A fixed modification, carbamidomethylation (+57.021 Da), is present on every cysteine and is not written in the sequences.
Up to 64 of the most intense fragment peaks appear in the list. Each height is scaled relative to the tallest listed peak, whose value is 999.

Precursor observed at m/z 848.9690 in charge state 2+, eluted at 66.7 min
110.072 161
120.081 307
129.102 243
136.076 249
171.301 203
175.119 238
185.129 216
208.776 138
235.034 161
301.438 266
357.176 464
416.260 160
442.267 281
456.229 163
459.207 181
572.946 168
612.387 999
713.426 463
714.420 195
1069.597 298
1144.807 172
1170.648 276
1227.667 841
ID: ALGDLGTNELTPVQIR (confidence 0.99)
Modified residues: none; Chemical formula: C73H125N21O25; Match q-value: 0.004; Organism: Danio rerio; Residues whose order the peaks leave open: A1-L2, G3-D4, N8-L10, P12-V13, Q14-I15
Fragment ions: y1 175.119; y3 416.260; y5 612.387; y6 713.426; y9 1069.597; y10 1170.648; y11 1227.667; b2 185.129; b4 357.176

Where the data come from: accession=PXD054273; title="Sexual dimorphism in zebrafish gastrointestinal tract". The sample was taken from Danio rerio. Conditions of this sample: material: gastrointestinal tract. Digestion protease: trypsin. Instrument and fragmentation method: Q Exactive HF, HCD.